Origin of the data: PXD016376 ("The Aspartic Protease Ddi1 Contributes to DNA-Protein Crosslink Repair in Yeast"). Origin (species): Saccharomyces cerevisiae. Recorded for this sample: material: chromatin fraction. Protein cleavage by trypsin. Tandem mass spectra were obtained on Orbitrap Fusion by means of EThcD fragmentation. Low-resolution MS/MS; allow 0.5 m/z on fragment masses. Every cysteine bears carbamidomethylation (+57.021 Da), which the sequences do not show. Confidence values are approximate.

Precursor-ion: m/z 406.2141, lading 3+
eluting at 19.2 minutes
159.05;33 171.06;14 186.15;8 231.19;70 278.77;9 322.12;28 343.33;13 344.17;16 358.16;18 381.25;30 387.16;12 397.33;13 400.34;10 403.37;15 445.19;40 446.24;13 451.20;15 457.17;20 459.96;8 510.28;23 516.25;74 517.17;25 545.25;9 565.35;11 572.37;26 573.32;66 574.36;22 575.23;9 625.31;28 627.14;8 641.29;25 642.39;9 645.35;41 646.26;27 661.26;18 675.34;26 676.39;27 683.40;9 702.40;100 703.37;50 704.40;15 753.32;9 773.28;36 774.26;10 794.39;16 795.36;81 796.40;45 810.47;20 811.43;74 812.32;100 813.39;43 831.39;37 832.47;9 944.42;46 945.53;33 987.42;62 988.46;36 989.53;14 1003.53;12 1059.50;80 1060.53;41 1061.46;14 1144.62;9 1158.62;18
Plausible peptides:
1) GRLTQEEIDR 99%
PTMs: none | Mass error: -0.2 ppm | Bond coverage: 9 of 9 | Protein: Endoplasmic reticulum chaperone BiP (KAR2, P16474)
Explained peaks:
mz,ion
159.05,z1+
186.15,a2+
231.19,c2+
278.77,b5++
343.33,b6++
344.17,c3+
387.16,z3+
445.19,c4+
516.25,z4+
572.37,z9++
573.32,c5+
645.35,z5+
661.26,y5+
702.40,c6+
773.28,z6+
831.39,c7+
944.42,c8+
987.42,z8+
1003.53,y8+
1059.50,c9+